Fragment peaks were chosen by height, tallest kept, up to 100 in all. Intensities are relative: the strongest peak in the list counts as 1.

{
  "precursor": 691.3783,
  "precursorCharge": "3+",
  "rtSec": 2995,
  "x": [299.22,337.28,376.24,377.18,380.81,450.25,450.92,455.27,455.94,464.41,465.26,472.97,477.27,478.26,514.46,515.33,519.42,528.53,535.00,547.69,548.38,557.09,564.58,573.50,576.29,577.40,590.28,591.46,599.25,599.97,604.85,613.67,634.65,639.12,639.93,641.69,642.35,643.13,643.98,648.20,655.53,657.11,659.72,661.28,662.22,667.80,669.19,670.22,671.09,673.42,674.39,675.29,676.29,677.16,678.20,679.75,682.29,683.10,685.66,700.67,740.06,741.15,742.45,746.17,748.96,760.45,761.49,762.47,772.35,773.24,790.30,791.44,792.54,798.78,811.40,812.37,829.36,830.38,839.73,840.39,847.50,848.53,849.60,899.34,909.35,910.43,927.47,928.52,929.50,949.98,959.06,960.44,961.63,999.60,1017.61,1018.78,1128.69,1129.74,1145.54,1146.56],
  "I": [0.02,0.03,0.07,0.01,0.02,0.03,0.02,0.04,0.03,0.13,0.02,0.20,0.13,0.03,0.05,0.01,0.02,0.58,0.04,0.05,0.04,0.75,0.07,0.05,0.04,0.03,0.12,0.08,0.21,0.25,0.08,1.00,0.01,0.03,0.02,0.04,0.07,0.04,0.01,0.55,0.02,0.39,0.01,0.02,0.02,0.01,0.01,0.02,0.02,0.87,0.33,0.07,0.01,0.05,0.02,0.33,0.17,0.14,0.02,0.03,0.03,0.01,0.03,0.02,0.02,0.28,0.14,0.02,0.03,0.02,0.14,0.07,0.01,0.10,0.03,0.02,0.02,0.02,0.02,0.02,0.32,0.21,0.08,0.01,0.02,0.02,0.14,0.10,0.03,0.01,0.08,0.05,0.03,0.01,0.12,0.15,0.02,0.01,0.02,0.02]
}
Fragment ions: 376.24 is y1 +K[TMT6plex], 477.27 is y2 +T, 576.29 is y3 +V, 673.42 is y4 +P, 760.45 is y5 +S, 847.50 is y6 +S, 1017.61 is y8 +GL, 573.50 is y9^2 +Q, 590.28 is b3 +[TMT6plex]-AC[Carbamidomethyl]E, 790.30 is b5 +VT, 927.47 is b6 +H, 464.41 is b6^2, 528.53 is b7^2 +Q, 557.09 is b8^2 +G, 613.67 is b9^2 +L, 657.11 is b10^2 +S, 798.78 is b13^2 +SPV, 772.35 is b5-H2O, 377.18 is y1+i, 478.26 is y2+i, 674.39 is y4+i, 761.49 is y5+i, 791.44 is b5+i, 848.53 is y6+i, 928.52 is b6+i
Peptide call: [TMT6plex]-AC[Carbamidomethyl]EVTHQGLSSPVTK[TMT6plex]
Estimated confidence: confident
Other contenders: nothing close
Formula: C83[13C]8H152N22[15N]2O28S
Theoretical neutral mass: 2071.1138 Da
Precursor mass error: -0.3 ppm
Bonds covered: 11 of 14
Specificity: one end was not made by the enzyme
Residues whose order the peaks leave open: A1-E3, V4-T5

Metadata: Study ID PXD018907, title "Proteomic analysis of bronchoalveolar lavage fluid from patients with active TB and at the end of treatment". Taxonomy: Homo sapiens. Proteins were proteolysed with trypsin. The instrument was Orbitrap Fusion Lumos, and the fragmentation method was CID. Expect fragment mass errors of up to 0.5 m/z.